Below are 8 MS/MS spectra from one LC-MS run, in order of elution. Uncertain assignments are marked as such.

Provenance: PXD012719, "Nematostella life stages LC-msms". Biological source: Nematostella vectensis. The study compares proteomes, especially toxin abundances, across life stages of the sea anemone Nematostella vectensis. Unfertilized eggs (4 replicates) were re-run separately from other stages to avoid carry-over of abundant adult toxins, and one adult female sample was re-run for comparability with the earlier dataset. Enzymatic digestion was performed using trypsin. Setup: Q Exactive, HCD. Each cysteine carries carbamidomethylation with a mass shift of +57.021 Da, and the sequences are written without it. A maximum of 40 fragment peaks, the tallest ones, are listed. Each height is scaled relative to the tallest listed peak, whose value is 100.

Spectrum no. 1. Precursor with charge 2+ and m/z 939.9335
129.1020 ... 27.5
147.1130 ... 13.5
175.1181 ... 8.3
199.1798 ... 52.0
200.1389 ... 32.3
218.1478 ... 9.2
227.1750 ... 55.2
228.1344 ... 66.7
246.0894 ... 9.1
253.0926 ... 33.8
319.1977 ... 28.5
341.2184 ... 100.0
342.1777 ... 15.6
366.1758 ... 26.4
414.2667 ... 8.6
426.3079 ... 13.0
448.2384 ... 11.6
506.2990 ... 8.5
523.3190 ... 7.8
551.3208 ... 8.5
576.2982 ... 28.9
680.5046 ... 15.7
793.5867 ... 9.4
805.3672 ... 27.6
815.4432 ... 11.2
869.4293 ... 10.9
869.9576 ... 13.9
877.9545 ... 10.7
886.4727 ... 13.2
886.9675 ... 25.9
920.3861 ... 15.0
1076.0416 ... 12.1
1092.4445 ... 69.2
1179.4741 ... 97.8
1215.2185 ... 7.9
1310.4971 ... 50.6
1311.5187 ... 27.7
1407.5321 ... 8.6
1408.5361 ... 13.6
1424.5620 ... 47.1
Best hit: LLNLNMSGDDNDQETAK isolated at M+1
Confidence: 99%
Fragment matches:
129.1020 ... 27.5 <y1-H2O+>
147.1130 ... 13.5 <y1+>
175.1181 ... 8.3 <unassigned>
199.1798 ... 52.0 <a2+>
200.1389 ... 32.3 <y2-H2O+>
218.1478 ... 9.2 <y2+>
227.1750 ... 55.2 <b2+>
228.1344 ... 66.7 <int. LN>
246.0894 ... 9.1 <int. NM>
253.0926 ... 33.8 <unassigned>
319.1977 ... 28.5 <y3+>
341.2184 ... 100.0 <b3+>
342.1777 ... 15.6 <int. NLN>
366.1758 ... 26.4 <unassigned>
414.2667 ... 8.6 <unassigned>
426.3079 ... 13.0 <unassigned>
448.2384 ... 11.6 <y4+>
506.2990 ... 8.5 <unassigned>
523.3190 ... 7.8 <unassigned>
551.3208 ... 8.5 <b5-NH3+>
576.2982 ... 28.9 <y5+>
680.5046 ... 15.7 <unassigned>
793.5867 ... 9.4 <unassigned>
805.3672 ... 27.6 <y7+>
815.4432 ... 11.2 <unassigned>
869.4293 ... 10.9 <unassigned>
869.9576 ... 13.9 <unassigned>
877.9545 ... 10.7 <unassigned>
886.4727 ... 13.2 <unassigned>
886.9675 ... 25.9 <unassigned>
920.3861 ... 15.0 <y8+>
1076.0416 ... 12.1 <unassigned>
1092.4445 ... 69.2 <y10+>
1179.4741 ... 97.8 <y11+>
1215.2185 ... 7.9 <unassigned>
1310.4971 ... 50.6 <y12+>
1311.5187 ... 27.7 <unassigned>
1407.5321 ... 8.6 <y13-NH3+>
1408.5361 ... 13.6 <y13-NH3+ isotope>
1424.5620 ... 47.1 <y13+>

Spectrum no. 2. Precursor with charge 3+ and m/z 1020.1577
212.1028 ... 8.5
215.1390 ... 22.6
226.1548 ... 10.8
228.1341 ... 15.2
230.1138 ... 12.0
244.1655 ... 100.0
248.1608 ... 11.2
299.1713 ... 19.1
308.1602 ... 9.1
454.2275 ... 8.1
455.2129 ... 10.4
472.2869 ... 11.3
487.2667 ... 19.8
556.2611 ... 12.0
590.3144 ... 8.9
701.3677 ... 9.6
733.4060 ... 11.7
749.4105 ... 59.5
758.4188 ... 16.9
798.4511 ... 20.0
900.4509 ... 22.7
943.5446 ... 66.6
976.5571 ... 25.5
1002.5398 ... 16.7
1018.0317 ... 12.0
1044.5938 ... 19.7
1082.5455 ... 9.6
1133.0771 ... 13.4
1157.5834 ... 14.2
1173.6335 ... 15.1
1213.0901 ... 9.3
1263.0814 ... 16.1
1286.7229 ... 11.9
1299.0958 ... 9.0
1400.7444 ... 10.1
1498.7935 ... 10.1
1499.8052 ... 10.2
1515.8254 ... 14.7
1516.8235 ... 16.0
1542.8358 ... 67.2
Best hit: TLSTNDCTEGN(deam)TLTFPDKFVLNDLDPK isolated at M+2
Confidence: 50%
Other candidates: TLSTNDCTEGNTLTFPDKFVLN(deam)DLDPK isolated at M+2 (30%)
Fragment matches for the leading candidate:
212.1028 ... 8.5 <unassigned>
215.1390 ... 22.6 <b2+>
226.1548 ... 10.8 <y2-H2O+>
228.1341 ... 15.2 <unassigned>
230.1138 ... 12.0 <unassigned>
244.1655 ... 100.0 <y2+>
248.1608 ... 11.2 <unassigned>
299.1713 ... 19.1 <unassigned>
308.1602 ... 9.1 <unassigned>
454.2275 ... 8.1 <unassigned>
455.2129 ... 10.4 <unassigned>
472.2869 ... 11.3 <unassigned>
487.2667 ... 19.8 <unassigned>
556.2611 ... 12.0 <unassigned>
590.3144 ... 8.9 <unassigned>
701.3677 ... 9.6 <unassigned>
733.4060 ... 11.7 <unassigned>
749.4105 ... 59.5 <unassigned>
758.4188 ... 16.9 <unassigned>
798.4511 ... 20.0 <unassigned>
900.4509 ... 22.7 <unassigned>
943.5446 ... 66.6 <unassigned>
976.5571 ... 25.5 <unassigned>
1002.5398 ... 16.7 <unassigned>
1018.0317 ... 12.0 <y18++>
1044.5938 ... 19.7 <unassigned>
1082.5455 ... 9.6 <y19++>
1133.0771 ... 13.4 <y20++>
1157.5834 ... 14.2 <unassigned>
1173.6335 ... 15.1 <unassigned>
1213.0901 ... 9.3 <y21++>
1263.0814 ... 16.1 <unassigned>
1286.7229 ... 11.9 <unassigned>
1299.0958 ... 9.0 <unassigned>
1400.7444 ... 10.1 <y12+>
1498.7935 ... 10.1 <unassigned>
1499.8052 ... 10.2 <unassigned>
1515.8254 ... 14.7 <unassigned>
1516.8235 ... 16.0 <unassigned>
1542.8358 ... 67.2 <unassigned>

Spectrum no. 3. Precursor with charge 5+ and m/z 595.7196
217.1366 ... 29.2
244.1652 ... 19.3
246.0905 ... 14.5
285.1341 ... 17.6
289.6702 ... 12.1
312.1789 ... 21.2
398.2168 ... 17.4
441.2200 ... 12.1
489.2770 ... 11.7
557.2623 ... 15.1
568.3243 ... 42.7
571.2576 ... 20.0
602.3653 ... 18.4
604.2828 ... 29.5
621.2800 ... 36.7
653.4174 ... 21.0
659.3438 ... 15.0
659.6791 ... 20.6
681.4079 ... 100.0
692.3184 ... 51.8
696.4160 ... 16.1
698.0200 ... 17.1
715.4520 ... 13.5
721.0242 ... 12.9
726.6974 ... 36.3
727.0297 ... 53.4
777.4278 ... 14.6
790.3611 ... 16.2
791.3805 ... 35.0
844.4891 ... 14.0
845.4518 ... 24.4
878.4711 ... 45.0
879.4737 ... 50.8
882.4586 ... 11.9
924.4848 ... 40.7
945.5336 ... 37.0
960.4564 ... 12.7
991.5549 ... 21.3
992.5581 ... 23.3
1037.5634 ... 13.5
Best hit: FHLLGLISDGGVHSHINHLFSMVEALK isolated at M+3
Confidence: 85%
Other candidates: FHLLGLISDGGVHSHIN(deam)HLFSMVEALK isolated at M+2 (5%)
Fragment matches for the leading candidate:
217.1366 ... 29.2 <unassigned>
244.1652 ... 19.3 <unassigned>
246.0905 ... 14.5 <unassigned>
285.1341 ... 17.6 <b2+>
289.6702 ... 12.1 <unassigned>
312.1789 ... 21.2 <unassigned>
398.2168 ... 17.4 <b3+>
441.2200 ... 12.1 <unassigned>
489.2770 ... 11.7 <unassigned>
557.2623 ... 15.1 <unassigned>
568.3243 ... 42.7 <b5+>
571.2576 ... 20.0 <unassigned>
602.3653 ... 18.4 <unassigned>
604.2828 ... 29.5 <unassigned>
621.2800 ... 36.7 <unassigned>
653.4174 ... 21.0 <a6+>
659.3438 ... 15.0 <y18+++>
659.6791 ... 20.6 <y18+++ isotope>
681.4079 ... 100.0 <b6+>
692.3184 ... 51.8 <unassigned>
696.4160 ... 16.1 <unassigned>
698.0200 ... 17.1 <unassigned>
715.4520 ... 13.5 <unassigned>
721.0242 ... 12.9 <unassigned>
726.6974 ... 36.3 <y20+++>
727.0297 ... 53.4 <y20+++ isotope>
777.4278 ... 14.6 <unassigned>
790.3611 ... 16.2 <unassigned>
791.3805 ... 35.0 <unassigned>
844.4891 ... 14.0 <unassigned>
845.4518 ... 24.4 <unassigned>
878.4711 ... 45.0 <unassigned>
879.4737 ... 50.8 <unassigned>
882.4586 ... 11.9 <unassigned>
924.4848 ... 40.7 <y8+>
945.5336 ... 37.0 <unassigned>
960.4564 ... 12.7 <unassigned>
991.5549 ... 21.3 <unassigned>
992.5581 ... 23.3 <unassigned>
1037.5634 ... 13.5 <y9+>

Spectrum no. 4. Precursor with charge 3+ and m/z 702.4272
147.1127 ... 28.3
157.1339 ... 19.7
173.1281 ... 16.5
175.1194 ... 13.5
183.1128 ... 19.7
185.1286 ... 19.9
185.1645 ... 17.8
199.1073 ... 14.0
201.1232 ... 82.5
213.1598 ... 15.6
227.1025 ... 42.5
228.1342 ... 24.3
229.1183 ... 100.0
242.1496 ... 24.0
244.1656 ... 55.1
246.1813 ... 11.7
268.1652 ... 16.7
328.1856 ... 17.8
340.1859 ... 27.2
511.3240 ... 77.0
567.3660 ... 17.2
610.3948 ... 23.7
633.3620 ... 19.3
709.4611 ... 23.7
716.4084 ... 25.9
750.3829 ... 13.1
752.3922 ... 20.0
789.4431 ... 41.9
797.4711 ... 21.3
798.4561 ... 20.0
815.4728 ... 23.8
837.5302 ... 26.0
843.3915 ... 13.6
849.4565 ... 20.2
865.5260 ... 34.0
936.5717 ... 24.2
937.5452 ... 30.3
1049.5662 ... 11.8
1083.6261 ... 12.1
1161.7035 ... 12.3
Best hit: QKIGAFAVPEIIQVVPGLPK isolated at M+1
Confidence: 90%
Fragment matches:
147.1127 ... 28.3 <y1+>
157.1339 ... 19.7 <unassigned>
173.1281 ... 16.5 <unassigned>
175.1194 ... 13.5 <unassigned>
183.1128 ... 19.7 <unassigned>
185.1286 ... 19.9 <unassigned>
185.1645 ... 17.8 <unassigned>
199.1073 ... 14.0 <unassigned>
201.1232 ... 82.5 <unassigned>
213.1598 ... 15.6 <unassigned>
227.1025 ... 42.5 <unassigned>
228.1342 ... 24.3 <unassigned>
229.1183 ... 100.0 <unassigned>
242.1496 ... 24.0 <int. IGA>
244.1656 ... 55.1 <y2+>
246.1813 ... 11.7 <unassigned>
268.1652 ... 16.7 <int. AVP>
328.1856 ... 17.8 <unassigned>
340.1859 ... 27.2 <int. PEI>
511.3240 ... 77.0 <y5+>
567.3660 ... 17.2 <unassigned>
610.3948 ... 23.7 <y6+>
633.3620 ... 19.3 <unassigned>
709.4611 ... 23.7 <y7+>
716.4084 ... 25.9 <b7+>
750.3829 ... 13.1 <unassigned>
752.3922 ... 20.0 <unassigned>
789.4431 ... 41.9 <unassigned>
797.4711 ... 21.3 <b15++>
798.4561 ... 20.0 <b8-NH3+>
815.4728 ... 23.8 <b8+>
837.5302 ... 26.0 <unassigned>
843.3915 ... 13.6 <unassigned>
849.4565 ... 20.2 <unassigned>
865.5260 ... 34.0 <unassigned>
936.5717 ... 24.2 <unassigned>
937.5452 ... 30.3 <unassigned>
1049.5662 ... 11.8 <unassigned>
1083.6261 ... 12.1 <unassigned>
1161.7035 ... 12.3 <unassigned>

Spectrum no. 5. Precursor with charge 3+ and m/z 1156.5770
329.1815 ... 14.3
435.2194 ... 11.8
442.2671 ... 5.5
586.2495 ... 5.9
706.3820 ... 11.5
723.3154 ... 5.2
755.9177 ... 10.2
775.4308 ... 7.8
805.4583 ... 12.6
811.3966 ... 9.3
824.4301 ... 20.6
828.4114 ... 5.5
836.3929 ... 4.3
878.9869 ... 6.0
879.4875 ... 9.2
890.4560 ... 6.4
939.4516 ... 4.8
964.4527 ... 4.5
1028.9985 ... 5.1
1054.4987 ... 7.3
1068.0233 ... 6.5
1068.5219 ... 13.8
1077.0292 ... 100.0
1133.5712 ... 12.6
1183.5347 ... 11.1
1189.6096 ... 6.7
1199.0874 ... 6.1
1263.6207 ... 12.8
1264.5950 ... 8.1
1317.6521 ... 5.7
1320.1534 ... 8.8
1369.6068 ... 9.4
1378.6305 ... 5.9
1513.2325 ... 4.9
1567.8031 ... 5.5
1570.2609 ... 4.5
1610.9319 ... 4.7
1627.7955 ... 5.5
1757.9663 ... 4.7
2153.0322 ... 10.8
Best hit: TLNLSNNALEMLPPEFDHLQALDDLNISSNK isolated at M+1
Confidence: 90%
Fragment matches:
329.1815 ... 14.3 <b3+>
435.2194 ... 11.8 <y4+>
442.2671 ... 5.5 <b4+>
586.2495 ... 5.9 <int. PPEFD>
706.3820 ... 11.5 <unassigned>
723.3154 ... 5.2 <unassigned>
755.9177 ... 10.2 <unassigned>
775.4308 ... 7.8 <y7+>
805.4583 ... 12.6 <unassigned>
811.3966 ... 9.3 <b8-NH3+>
824.4301 ... 20.6 <unassigned>
828.4114 ... 5.5 <b8+>
836.3929 ... 4.3 <unassigned>
878.9869 ... 6.0 <unassigned>
879.4875 ... 9.2 <unassigned>
890.4560 ... 6.4 <y8+>
939.4516 ... 4.8 <unassigned>
964.4527 ... 4.5 <unassigned>
1028.9985 ... 5.1 <unassigned>
1054.4987 ... 7.3 <unassigned>
1068.0233 ... 6.5 <y19-H2O++>
1068.5219 ... 13.8 <y19-NH3++>
1077.0292 ... 100.0 <y19++>
1133.5712 ... 12.6 <y20++>
1183.5347 ... 11.1 <unassigned>
1189.6096 ... 6.7 <y11+>
1199.0874 ... 6.1 <y21++>
1263.6207 ... 12.8 <y22++>
1264.5950 ... 8.1 <unassigned>
1317.6521 ... 5.7 <y12+>
1320.1534 ... 8.8 <y23++>
1369.6068 ... 9.4 <unassigned>
1378.6305 ... 5.9 <unassigned>
1513.2325 ... 4.9 <y27++>
1567.8031 ... 5.5 <y14+>
1570.2609 ... 4.5 <unassigned>
1610.9319 ... 4.7 <unassigned>
1627.7955 ... 5.5 <unassigned>
1757.9663 ... 4.7 <unassigned>
2153.0322 ... 10.8 <y19+>

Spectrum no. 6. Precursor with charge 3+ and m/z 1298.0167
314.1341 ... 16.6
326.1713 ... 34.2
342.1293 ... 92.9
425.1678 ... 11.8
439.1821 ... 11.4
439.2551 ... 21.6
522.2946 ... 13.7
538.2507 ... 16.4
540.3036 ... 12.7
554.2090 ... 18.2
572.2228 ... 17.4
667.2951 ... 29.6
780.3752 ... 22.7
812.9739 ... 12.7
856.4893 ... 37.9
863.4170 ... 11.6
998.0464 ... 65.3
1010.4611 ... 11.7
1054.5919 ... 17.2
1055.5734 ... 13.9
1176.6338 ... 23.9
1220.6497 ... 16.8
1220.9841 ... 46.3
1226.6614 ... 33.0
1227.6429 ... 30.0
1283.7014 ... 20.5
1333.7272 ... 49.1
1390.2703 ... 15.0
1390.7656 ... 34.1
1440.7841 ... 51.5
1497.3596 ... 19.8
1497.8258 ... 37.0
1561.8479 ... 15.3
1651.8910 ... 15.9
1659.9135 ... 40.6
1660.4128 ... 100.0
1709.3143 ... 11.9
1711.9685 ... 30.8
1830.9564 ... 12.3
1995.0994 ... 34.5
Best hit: ETPDEPVEITITLTNELPADSPTCLHLFNIILKR isolated at M+2
Confidence: 90%
Fragment matches:
314.1341 ... 16.6 <int. TPD>
326.1713 ... 34.2 <int. EPV>
342.1293 ... 92.9 <int. PDE>
425.1678 ... 11.8 <b4-H2O+>
439.1821 ... 11.4 <int. PDEP>
439.2551 ... 21.6 <int. PVEI>
522.2946 ... 13.7 <unassigned>
538.2507 ... 16.4 <int. PDEPV>
540.3036 ... 12.7 <int. PVEIT>
554.2090 ... 18.2 <b5-H2O+>
572.2228 ... 17.4 <b5+>
667.2951 ... 29.6 <int. PDEPVE>
780.3752 ... 22.7 <unassigned>
812.9739 ... 12.7 <y13++>
856.4893 ... 37.9 <y14++>
863.4170 ... 11.6 <unassigned>
998.0464 ... 65.3 <y17++>
1010.4611 ... 11.7 <b9+>
1054.5919 ... 17.2 <y18++>
1055.5734 ... 13.9 <unassigned>
1176.6338 ... 23.9 <unassigned>
1220.6497 ... 16.8 <y32+++>
1220.9841 ... 46.3 <y32+++ isotope>
1226.6614 ... 33.0 <y21++>
1227.6429 ... 30.0 <unassigned>
1283.7014 ... 20.5 <unassigned>
1333.7272 ... 49.1 <y23++>
1390.2703 ... 15.0 <y24++>
1390.7656 ... 34.1 <y24++ isotope>
1440.7841 ... 51.5 <y25++>
1497.3596 ... 19.8 <unassigned>
1497.8258 ... 37.0 <unassigned>
1561.8479 ... 15.3 <y27++>
1651.8910 ... 15.9 <unassigned>
1659.9135 ... 40.6 <y29++>
1660.4128 ... 100.0 <y29++ isotope>
1709.3143 ... 11.9 <unassigned>
1711.9685 ... 30.8 <y14+>
1830.9564 ... 12.3 <unassigned>
1995.0994 ... 34.5 <y17+>

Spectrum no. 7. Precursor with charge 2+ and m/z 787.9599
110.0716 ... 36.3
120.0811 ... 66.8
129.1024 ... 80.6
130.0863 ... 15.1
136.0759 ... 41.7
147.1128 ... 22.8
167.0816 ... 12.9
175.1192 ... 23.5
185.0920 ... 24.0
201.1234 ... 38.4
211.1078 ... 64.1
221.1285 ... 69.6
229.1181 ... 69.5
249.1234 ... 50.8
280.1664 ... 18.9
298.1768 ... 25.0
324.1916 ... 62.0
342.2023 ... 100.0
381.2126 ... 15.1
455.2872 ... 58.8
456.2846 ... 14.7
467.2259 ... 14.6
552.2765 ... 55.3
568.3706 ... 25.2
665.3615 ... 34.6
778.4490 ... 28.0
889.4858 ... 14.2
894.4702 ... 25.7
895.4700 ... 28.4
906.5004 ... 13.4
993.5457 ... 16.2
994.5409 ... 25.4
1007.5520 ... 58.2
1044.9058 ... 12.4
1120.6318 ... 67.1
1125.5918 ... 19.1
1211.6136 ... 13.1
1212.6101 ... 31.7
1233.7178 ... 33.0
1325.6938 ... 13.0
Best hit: (+26)-TTIILTQLIGNYAK
Confidence: 90%
Precursor error: -1.7 ppm
Fragment matches:
110.0716 ... 36.3 <unassigned>
120.0811 ... 66.8 <unassigned>
129.1024 ... 80.6 <y1-H2O+>
130.0863 ... 15.1 <y1-NH3+>
136.0759 ... 41.7 <imm Y>
147.1128 ... 22.8 <y1+>
167.0816 ... 12.9 <unassigned>
175.1192 ... 23.5 <unassigned>
185.0920 ... 24.0 <unassigned>
201.1234 ... 38.4 <a2+>
211.1078 ... 64.1 <b2-H2O+>
221.1285 ... 69.6 <unassigned>
229.1181 ... 69.5 <b2+>
249.1234 ... 50.8 <unassigned>
280.1664 ... 18.9 <unassigned>
298.1768 ... 25.0 <unassigned>
324.1916 ... 62.0 <b3-H2O+>
342.2023 ... 100.0 <b3+>
381.2126 ... 15.1 <y3+>
455.2872 ... 58.8 <b4+>
456.2846 ... 14.7 <int. ILTQ>
467.2259 ... 14.6 <unassigned>
552.2765 ... 55.3 <y5+>
568.3706 ... 25.2 <b5+>
665.3615 ... 34.6 <y6+>
778.4490 ... 28.0 <y7+>
889.4858 ... 14.2 <y8-NH3+>
894.4702 ... 25.7 <unassigned>
895.4700 ... 28.4 <unassigned>
906.5004 ... 13.4 <y8+>
993.5457 ... 16.2 <unassigned>
994.5409 ... 25.4 <unassigned>
1007.5520 ... 58.2 <y9+>
1044.9058 ... 12.4 <unassigned>
1120.6318 ... 67.1 <y10+>
1125.5918 ... 19.1 <unassigned>
1211.6136 ... 13.1 <unassigned>
1212.6101 ... 31.7 <unassigned>
1233.7178 ... 33.0 <y11+>
1325.6938 ... 13.0 <unassigned>

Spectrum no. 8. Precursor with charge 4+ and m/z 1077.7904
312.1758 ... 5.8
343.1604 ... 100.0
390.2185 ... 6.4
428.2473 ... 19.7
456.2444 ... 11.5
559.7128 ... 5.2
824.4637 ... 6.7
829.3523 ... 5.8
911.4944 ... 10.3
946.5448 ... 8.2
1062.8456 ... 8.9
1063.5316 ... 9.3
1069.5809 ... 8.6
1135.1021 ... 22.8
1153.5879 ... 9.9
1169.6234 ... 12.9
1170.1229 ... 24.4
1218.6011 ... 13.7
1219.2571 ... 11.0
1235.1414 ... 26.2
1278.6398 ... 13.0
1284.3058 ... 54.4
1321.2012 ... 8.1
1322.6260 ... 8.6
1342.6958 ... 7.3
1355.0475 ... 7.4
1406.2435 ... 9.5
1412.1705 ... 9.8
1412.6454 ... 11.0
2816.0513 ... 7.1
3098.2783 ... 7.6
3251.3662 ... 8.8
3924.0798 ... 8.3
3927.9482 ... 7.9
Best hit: LNDIPTPCRDQWGNGLMAMEDALALEKEILSSLQALHR isolated at M+2
Confidence: 30%
Other candidates: LNDIPTPCRDQWGN(deam)GLMAMEDALALEKEILSSLQALHR isolated at M+1 (25%)
Fragment matches for the leading candidate:
312.1758 ... 5.8 <y2+>
343.1604 ... 100.0 <b3+>
390.2185 ... 6.4 <unassigned>
428.2473 ... 19.7 <a4+>
456.2444 ... 11.5 <b4+>
559.7128 ... 5.2 <unassigned>
824.4637 ... 6.7 <y7+>
829.3523 ... 5.8 <unassigned>
911.4944 ... 10.3 <y8+>
946.5448 ... 8.2 <y17++>
1062.8456 ... 8.9 <unassigned>
1063.5316 ... 9.3 <unassigned>
1069.5809 ... 8.6 <unassigned>
1135.1021 ... 22.8 <unassigned>
1153.5879 ... 9.9 <unassigned>
1169.6234 ... 12.9 <y21++>
1170.1229 ... 24.4 <y21++ isotope>
1218.6011 ... 13.7 <unassigned>
1219.2571 ... 11.0 <unassigned>
1235.1414 ... 26.2 <y22++>
1278.6398 ... 13.0 <unassigned>
1284.3058 ... 54.4 <y34+++>
1321.2012 ... 8.1 <unassigned>
1322.6260 ... 8.6 <unassigned>
1342.6958 ... 7.3 <unassigned>
1355.0475 ... 7.4 <unassigned>
1406.2435 ... 9.5 <unassigned>
1412.1705 ... 9.8 <unassigned>
1412.6454 ... 11.0 <unassigned>
2816.0513 ... 7.1 <unassigned>
3098.2783 ... 7.6 <unassigned>
3251.3662 ... 8.8 <unassigned>
3924.0798 ... 8.3 <unassigned>
3927.9482 ... 7.9 <unassigned>